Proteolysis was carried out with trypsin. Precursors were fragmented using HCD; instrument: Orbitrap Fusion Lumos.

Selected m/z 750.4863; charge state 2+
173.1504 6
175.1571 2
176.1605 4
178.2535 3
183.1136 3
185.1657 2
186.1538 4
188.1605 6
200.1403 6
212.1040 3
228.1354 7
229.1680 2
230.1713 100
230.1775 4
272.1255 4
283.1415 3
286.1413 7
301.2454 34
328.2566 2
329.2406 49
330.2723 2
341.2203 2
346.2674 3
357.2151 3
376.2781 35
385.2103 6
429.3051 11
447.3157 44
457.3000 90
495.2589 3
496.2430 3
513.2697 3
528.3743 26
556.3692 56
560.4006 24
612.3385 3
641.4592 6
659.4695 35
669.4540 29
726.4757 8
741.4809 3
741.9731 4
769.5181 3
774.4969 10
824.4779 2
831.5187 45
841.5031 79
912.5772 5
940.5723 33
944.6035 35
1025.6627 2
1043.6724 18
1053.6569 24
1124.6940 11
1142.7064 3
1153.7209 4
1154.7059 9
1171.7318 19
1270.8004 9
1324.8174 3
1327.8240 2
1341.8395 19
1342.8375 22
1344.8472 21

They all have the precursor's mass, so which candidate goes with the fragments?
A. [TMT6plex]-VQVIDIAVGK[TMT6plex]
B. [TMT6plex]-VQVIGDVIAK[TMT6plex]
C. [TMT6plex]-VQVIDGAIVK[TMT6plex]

Answer: B, [TMT6plex]-VQVIGDVIAK[TMT6plex].

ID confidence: 99%
What each peak is: [(200.1403, "int(QV-CO)"), (228.1354, "int(QV)"), (230.1713, "intact tag"), (272.1255, "int(GDV)"), (286.1413, "int(IGD)"), (301.2454, "a1"), (329.2406, "b1"), (341.2203, "int(QVI)"), (376.2781, "y1"), (385.2103, "int(VIGD)"), (429.3051, "a2"), (447.3157, "y2"), (457.3000, "b2"), (528.3743, "a3"), (556.3692, "b3"), (560.4006, "y3"), (641.4592, "y4-H2O"), (659.4695, "y4"), (669.4540, "b4"), (726.4757, "b5"), (741.4809, "prec-H2O^2"), (741.9731, "prec-NH3^2"), (774.4969, "y5"), (824.4779, "b6-NH3"), (831.5187, "y6"), (841.5031, "b6"), (912.5772, "a7"), (940.5723, "b7"), (944.6035, "y7"), (1025.6627, "y8-H2O"), (1043.6724, "y8"), (1053.6569, "b8"), (1124.6940, "b9"), (1153.7209, "y9-H2O"), (1154.7059, "y9-NH3"), (1171.7318, "y9")]